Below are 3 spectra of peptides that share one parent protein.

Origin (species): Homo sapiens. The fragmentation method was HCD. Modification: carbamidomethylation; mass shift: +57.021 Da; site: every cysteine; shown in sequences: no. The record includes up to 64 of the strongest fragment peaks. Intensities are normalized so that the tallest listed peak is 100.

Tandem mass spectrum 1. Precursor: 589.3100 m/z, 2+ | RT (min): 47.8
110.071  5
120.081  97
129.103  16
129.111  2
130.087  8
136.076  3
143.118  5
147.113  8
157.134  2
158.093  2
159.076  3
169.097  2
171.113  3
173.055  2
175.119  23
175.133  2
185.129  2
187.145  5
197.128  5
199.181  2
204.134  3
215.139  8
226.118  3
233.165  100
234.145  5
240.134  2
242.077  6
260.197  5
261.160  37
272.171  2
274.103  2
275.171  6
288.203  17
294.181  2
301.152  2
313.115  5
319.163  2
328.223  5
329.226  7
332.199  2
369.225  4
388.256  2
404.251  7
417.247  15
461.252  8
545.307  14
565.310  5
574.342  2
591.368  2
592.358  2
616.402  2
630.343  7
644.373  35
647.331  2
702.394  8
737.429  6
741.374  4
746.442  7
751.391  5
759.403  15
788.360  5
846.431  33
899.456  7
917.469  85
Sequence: FLASDVQQ(deam)LR
Estimated confidence: strong
Peaks accounted for:
  175.119 y1+ +R
  288.203 y2+ +L
  417.247 y3+ +Q(deam)
  545.307 y4+ +Q
  644.373 y5+ +V
  759.403 y6+ +D
  846.431 y7+ +S
  917.469 y8+ +A
  261.160 b2+ +FL
  332.199 b3+ +A
  158.093 y1-NH3+
  899.456 y8-H2O+
  233.165 a2+
  157.134 internal LA-CO
  159.076 internal AS
  185.129 internal LA
  274.103 internal ASD
  120.081 Imm-F

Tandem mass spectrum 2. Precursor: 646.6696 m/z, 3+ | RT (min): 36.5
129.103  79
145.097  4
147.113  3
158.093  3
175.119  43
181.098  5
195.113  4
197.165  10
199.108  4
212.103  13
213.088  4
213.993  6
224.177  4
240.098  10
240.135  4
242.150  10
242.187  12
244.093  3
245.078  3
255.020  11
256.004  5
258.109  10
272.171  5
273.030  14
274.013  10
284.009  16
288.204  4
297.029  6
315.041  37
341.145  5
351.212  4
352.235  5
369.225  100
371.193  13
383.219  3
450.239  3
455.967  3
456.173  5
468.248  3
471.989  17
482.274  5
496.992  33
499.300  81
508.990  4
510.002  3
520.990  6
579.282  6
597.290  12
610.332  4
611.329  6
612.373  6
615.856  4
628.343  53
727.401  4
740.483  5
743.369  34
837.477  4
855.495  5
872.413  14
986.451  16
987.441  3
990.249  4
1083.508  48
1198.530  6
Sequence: KLQELKDPNEDEPNIR
Estimated confidence: very strong
Peaks accounted for:
  175.119 y1+ +R
  288.204 y2+ +I
  499.300 y4+ +PN
  628.343 y5+ +E
  743.369 y6+ +D
  872.413 y7+ +E
  986.451 y8+ +N
  1083.508 y9+ +P
  1198.530 y10+ +D
  242.187 b2+ +KL
  612.373 b5+ +QEL
  855.495 b7+ +KD
  158.093 y1-NH3+
  482.274 y4-NH3+
  610.332 y5-H2O+
  224.177 b2-H2O+
  352.235 b3-H2O+
  837.477 b7-H2O+
  341.145 internal PNE
  371.193 internal LQE
  456.173 internal DPNE

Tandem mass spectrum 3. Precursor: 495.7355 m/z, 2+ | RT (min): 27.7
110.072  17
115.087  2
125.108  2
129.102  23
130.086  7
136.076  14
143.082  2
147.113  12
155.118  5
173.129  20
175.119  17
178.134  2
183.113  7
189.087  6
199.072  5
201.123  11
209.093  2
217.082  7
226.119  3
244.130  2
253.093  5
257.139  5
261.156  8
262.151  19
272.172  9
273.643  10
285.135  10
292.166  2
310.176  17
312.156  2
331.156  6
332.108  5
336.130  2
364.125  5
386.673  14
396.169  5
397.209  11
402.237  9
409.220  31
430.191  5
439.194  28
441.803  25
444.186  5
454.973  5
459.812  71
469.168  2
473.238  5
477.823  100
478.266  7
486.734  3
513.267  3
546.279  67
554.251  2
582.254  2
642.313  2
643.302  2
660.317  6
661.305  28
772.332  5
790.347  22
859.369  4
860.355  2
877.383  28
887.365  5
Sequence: LSEDHFSR
Estimated confidence: very strong
Peaks accounted for:
  175.119 y1+ +R
  262.151 y2+ +S
  409.220 y3+ +F
  546.279 y4+ +H
  273.643 y4++
  661.305 y5+ +D
  331.156 y5++
  790.347 y6+ +E
  877.383 y7+ +S
  439.194 y7++
  201.123 b2+ +LS
  582.254 b5+ +EDH
  772.332 y6-H2O+
  386.673 y6-H2O++
  859.369 y7-H2O+
  860.355 y7-NH3+
  430.191 y7-H2O++
  183.113 b2-H2O+
  312.156 b3-H2O+
  173.129 a2+
  486.734 p-H2O++
  189.087 internal SE-CO
  199.072 internal SE-H2O
  217.082 internal SE
  253.093 internal DH
  257.139 internal HF-CO
  285.135 internal HF
  332.108 internal SED
  469.168 internal SEDH
  110.072 Imm-H

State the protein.
Differentially expressed in FDCP 8 homolog (DEF8, Q6ZN54).

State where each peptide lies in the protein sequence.
LSEDHFSR (126-133), FLASDVQQLR (138-147), KLQELKDPNEDEPNIR (180-195).

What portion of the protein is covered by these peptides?
The coverage comes to 34 of 512 residues, or 7%.